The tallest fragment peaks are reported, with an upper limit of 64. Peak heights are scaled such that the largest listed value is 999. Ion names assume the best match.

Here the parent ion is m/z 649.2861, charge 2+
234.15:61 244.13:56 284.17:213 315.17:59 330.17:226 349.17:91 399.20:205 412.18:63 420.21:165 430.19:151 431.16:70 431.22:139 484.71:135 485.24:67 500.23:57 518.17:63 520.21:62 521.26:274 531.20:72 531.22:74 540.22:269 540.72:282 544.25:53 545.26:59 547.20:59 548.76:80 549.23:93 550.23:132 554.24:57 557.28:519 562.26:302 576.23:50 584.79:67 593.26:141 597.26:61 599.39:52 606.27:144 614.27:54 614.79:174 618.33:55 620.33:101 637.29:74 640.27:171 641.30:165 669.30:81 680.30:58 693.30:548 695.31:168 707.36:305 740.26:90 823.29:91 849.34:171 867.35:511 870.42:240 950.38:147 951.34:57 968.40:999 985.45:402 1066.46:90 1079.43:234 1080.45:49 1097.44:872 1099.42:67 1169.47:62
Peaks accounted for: y2 +HK = 284.17; y3 +D = 399.20; y4 +Y = 562.26; y5 +M = 693.30; y6 +C(pam) = 867.35; y7 +T = 968.40; y7^2 = 484.71; y8 +E = 1097.44; y8^2 = 549.23; b3 +SLE = 330.17; b4 +T = 431.22; b9^2 = 576.23; y4-18 = 544.25; y6-18 = 849.34; y7-18 = 950.38; y8-18 = 1079.43; y8-18^2 = 540.22; y9-17^2 = 597.26; parent-18^2 = 640.27; int. MYDH = 547.20; y8-18^2 isotope = 540.72
Top candidate: SLETC(pam)MYDHK
Match probability: 0.99
Mods: propionamide on C5 | Monoisotopic mass: 1296.5479 Da | Explained intensity: 53% | Cleavages seen: 8 of 9 | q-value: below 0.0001 | Protein: Cytoplasmic dynein 1 heavy chain 1 (DYNC1H1, Q14204) | Location: 863-872 | Protein's organism: Homo sapiens | Observed mass: 1296.558 Da | Residues whose order the peaks leave open: S1-L2

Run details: The sample was taken from Homo sapiens. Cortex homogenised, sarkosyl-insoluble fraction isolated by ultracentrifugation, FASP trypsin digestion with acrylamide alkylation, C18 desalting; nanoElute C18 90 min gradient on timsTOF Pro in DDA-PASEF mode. Conditions of this sample: material: cerebral cortex; clinical group: Alzheimer disease; extract: sarkosyl-insoluble fraction. Digestion of the proteins employed trypsin. For these measurements the instrument was timsTOF Pro.